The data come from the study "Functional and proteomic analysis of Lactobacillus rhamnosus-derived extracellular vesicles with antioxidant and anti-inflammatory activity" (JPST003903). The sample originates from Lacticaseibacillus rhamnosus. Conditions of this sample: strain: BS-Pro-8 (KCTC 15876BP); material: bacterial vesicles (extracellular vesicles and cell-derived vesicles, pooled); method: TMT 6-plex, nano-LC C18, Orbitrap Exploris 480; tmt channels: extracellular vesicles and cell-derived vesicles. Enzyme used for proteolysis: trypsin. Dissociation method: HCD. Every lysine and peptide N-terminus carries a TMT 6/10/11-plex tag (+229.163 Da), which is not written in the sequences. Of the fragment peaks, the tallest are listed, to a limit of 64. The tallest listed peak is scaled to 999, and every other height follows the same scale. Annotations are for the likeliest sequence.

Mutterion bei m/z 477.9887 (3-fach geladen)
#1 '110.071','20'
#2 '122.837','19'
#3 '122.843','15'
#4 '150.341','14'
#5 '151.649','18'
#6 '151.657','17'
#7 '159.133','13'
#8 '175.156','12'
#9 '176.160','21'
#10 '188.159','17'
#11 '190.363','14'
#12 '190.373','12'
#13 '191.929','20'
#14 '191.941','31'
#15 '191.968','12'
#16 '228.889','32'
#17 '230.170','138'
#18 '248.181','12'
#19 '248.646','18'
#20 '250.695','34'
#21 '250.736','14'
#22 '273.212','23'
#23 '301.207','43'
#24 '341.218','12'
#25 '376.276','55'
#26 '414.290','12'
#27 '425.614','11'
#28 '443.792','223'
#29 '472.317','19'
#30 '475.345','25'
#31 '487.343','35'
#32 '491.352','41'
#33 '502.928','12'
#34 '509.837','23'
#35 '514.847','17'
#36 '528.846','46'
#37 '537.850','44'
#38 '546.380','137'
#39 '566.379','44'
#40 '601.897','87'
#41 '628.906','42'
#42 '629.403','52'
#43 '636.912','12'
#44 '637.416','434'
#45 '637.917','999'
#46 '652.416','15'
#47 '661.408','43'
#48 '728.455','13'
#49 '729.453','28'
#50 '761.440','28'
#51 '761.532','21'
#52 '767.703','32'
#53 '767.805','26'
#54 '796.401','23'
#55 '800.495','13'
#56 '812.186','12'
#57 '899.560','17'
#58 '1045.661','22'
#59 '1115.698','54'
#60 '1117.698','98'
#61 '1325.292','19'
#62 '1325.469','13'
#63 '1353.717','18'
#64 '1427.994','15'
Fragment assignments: 376.276 y1+; 475.345 y2+; 546.380 y3+; 661.408 y4+; 509.837 y5++; 566.379 y6++; 301.207 b1+; 414.290 b2+; 443.792 b4++; 528.846 b6++; 273.212 a1+; 472.317 parent-NH3+++; 230.170 intact tag
First choice: ALKDAVK
Estimated probability: 95%
Molecular formula: C57[13C]12H121N12[15N]3O16 | Calculated monoisotopic mass: 1430.9429 Da | Precursor error: +0.9 ppm | Matched intensity: 24% | Cleavages seen: 6 of 6 | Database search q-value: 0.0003 | Precursor neutral mass: 1430.944 Da | Order not fixed by the main ion series: none